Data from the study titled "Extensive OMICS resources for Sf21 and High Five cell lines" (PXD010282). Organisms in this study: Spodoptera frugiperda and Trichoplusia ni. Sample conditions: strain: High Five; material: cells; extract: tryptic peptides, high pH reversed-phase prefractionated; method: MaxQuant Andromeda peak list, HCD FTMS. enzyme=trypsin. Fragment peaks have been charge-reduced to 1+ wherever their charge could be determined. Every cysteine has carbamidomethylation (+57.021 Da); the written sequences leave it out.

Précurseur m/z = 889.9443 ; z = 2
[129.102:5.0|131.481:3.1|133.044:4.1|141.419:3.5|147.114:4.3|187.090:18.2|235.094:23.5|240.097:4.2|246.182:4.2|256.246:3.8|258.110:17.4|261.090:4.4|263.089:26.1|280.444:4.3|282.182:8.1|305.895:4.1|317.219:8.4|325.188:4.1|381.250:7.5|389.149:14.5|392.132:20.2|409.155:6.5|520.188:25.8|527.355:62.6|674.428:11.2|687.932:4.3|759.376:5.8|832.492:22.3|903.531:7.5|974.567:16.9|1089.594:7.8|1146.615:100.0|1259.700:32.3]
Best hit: MMEQIGDAASAFPLAVK 0.99
PTMs: none; Elemental formula: C78H127N19O24S2; Theoretical neutral mass: 1777.8743 Da; Mass error: -0.1 ppm; Share of listed intensity explained: 88%; Bonds covered: 13 of 16; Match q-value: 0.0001; Residues the ladder does not order: S10-A11, P13-L14
Interpreted peaks:
147.11: y1
246.18: y2
317.22: y3
527.36: y5
674.43: y6
832.49: y8
903.53: y9
974.57: y10
1089.59: y11
1146.62: y12
1259.70: y13
263.09: b2
392.13: b3
520.19: b4
129.10: y1-H2O
235.09: a2
240.10: internal EQ-H2O
258.11: internal EQ
261.09: internal ME
282.18: internal PLA
381.25: internal PLAV
389.15: internal MEQ